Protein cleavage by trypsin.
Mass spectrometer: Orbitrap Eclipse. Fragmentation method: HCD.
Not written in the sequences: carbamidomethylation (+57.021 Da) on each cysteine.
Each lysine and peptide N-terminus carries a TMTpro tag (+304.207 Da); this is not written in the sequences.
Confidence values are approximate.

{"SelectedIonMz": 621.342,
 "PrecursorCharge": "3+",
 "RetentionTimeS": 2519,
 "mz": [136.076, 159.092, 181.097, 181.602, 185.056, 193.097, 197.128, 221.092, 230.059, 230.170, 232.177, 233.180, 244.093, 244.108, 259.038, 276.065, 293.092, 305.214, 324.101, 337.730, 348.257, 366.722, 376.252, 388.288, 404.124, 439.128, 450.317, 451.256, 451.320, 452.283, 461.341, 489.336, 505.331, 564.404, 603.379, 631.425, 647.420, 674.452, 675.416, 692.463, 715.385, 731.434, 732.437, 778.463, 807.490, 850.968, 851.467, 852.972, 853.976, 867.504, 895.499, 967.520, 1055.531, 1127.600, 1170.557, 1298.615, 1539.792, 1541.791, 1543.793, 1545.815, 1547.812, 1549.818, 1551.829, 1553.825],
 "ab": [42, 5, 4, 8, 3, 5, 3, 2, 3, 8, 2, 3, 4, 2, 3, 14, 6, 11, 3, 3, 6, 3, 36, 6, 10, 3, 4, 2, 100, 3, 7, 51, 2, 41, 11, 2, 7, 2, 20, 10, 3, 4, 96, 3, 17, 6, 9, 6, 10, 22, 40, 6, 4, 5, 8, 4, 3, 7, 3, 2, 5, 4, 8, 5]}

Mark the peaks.
m/z 451.320: y(1) +K
m/z 564.404: y(2) +L
m/z 692.463: y(3) +Q
m/z 807.490: y(4) +D
m/z 967.520: y(5) +C
m/z 376.252: b(1) +A
m/z 489.336: b(2) +I
m/z 675.416: b(3) +W
m/z 732.437: b(4) +G
m/z 895.499: b(5) +Y
m/z 1055.531: b(6) +C
m/z 1170.557: b(7) +D
m/z 1298.615: b(8) +Q
m/z 674.452: y(3)-H2O
m/z 348.257: a(1)
m/z 461.341: a(2)
m/z 647.420: a(3)
m/z 867.504: a(5)
m/z 193.097: int. GY-CO
m/z 221.092: int. GY
m/z 244.093: int. DQ
m/z 244.108: int. WG
m/z 276.065: int. CD
m/z 324.101: int. YC
m/z 404.124: int. CDQ
m/z 439.128: int. YCD
m/z 136.076: Imm-Y
m/z 159.092: Imm-W
m/z 305.214: tag ion

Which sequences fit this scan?
AIWGYCDQLK
Conf.: confident

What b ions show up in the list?
b1, b2, b3, b4, b5, b6, b7 and b8.

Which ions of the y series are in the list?
y1, y2, y3, y4 and y5.